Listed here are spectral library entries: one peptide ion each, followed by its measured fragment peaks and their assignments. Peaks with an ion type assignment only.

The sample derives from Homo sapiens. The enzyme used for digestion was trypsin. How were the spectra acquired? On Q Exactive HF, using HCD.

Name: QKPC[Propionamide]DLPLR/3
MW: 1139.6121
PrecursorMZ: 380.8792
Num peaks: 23
84.045 17 imm. Q-NH3
84.081 24 imm. K-NH3
86.097 100 imm. L/I
88.040 2 imm. D
101.071 13 a1
112.087 3 imm. R-NH3
120.081 11 b2-H2O++
158.092 5 y1-NH3
169.097 16 b3-NH3++
175.119 35 y1
193.131 7 y3++
240.134 5 b2-NH3
288.203 8 y2
313.142 3 b5-H2O++
368.228 2 y3-NH3
385.257 39 y3
387.136 7 PC[Propionamide]D internal
442.737 7 y7++
498.340 5 y4
613.372 4 y5
626.259 11 b5-NH3
787.410 3 y6
884.466 4 y7
Match confidence: near certain

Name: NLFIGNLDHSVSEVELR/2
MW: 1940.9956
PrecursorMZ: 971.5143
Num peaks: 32
175.119 32 y1
200.140 46 a2
228.135 56 b2
233.165 29 LF-CO internal
261.159 27 LF internal
285.156 7 IGN internal
288.203 35 y2
375.204 82 b3
417.246 9 y3
516.315 18 y4
719.355 7 y13-NH3++
727.866 28 y13++
732.394 25 y6
772.438 8 b7
784.411 30 y14++
831.455 13 y7
849.425 12 y15-NH3++
857.944 41 y15++
918.488 41 y8
962.502 20 precursor-H2O++
962.999 39 precursor-NH3++
1024.516 9 b9
1055.551 75 y9
1111.554 10 b10
1170.577 49 y10
1283.670 22 y11
1397.706 21 y12
1437.699 12 y13-NH3
1454.725 100 y13
1567.811 41 y14
1654.819 9 b15
1714.886 12 y15
Match confidence: near certain

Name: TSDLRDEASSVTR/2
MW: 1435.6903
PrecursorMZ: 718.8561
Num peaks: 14
102.056 8 imm. E
112.088 6 imm. R-NH3
158.093 6 y1-NH3
175.119 58 y1
567.300 100 y10++
620.334 8 y6
688.336 9 b6
709.848 27 precursor-H2O++
710.343 33 precursor-NH3++
749.381 9 y7
864.413 10 y8
1003.477 14 y9-NH3
1133.575 4 y10
1161.546 5 b11
Match confidence: near certain